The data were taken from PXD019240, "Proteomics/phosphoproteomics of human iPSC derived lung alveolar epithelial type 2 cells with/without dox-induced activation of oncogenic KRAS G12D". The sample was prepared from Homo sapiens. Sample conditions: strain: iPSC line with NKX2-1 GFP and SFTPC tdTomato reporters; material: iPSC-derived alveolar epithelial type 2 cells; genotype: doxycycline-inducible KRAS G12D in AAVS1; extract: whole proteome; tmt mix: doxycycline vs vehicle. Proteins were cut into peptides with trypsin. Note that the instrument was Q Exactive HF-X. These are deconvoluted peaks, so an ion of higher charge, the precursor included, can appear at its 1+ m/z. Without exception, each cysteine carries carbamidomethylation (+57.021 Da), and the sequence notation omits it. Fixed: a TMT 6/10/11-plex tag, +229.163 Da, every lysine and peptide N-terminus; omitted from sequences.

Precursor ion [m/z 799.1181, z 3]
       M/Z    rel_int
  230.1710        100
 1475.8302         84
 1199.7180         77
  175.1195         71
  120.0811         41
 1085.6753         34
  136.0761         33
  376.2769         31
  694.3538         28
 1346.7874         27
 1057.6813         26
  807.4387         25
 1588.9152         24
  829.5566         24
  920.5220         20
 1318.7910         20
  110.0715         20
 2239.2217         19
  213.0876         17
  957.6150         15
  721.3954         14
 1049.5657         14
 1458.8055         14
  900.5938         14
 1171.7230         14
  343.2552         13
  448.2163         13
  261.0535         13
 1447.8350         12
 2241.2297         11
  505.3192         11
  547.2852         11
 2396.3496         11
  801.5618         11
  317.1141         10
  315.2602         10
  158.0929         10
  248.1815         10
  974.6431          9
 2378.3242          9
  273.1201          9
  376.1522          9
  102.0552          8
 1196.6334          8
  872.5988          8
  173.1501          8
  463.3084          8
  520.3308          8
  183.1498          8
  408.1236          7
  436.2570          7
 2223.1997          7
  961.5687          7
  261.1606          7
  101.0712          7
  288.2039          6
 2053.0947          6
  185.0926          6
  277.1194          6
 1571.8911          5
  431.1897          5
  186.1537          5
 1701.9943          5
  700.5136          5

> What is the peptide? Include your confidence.
IKEAGQNFEIIFVSADR (secure)

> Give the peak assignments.
  101.07 immonium Q
  102.06 immonium E
  120.08 immonium F
  158.09 y(1)-NH3
  175.12 y(1)
  230.17 whole tag
  261.16 int IF
  273.12 y(2)-NH3
  277.12 int FE
  315.26 a(1)
  343.26 b(1)
  431.19 y(4)-NH3
  448.22 y(4)
  547.29 y(5)
  694.35 y(6)
  700.51 b(2)
  801.56 a(3)
  807.44 y(7)
  829.56 b(3)
  872.60 a(4)
  900.59 b(4)
  920.52 y(8)
  957.62 b(5)
  1049.57 y(9)
  1057.68 a(6)
  1085.68 b(6)
  1171.72 a(7)
  1196.63 y(10)
  1199.72 b(7)
  1318.79 a(8)
  1346.79 b(8)
  1447.84 a(9)
  1458.81 b(9)-NH3
  1475.83 b(9)
  1571.89 b(10)-NH3
  1588.92 b(10)
  1701.99 b(11)
  2053.09 y(16)

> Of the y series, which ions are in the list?
y1, y4, y5, y6, y7, y8, y9, y10 and y16.

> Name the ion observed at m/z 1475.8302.
That's b(9) at m/z 1475.8302, in other words the first 9 residues (IKEAGQNFE), charge 1+.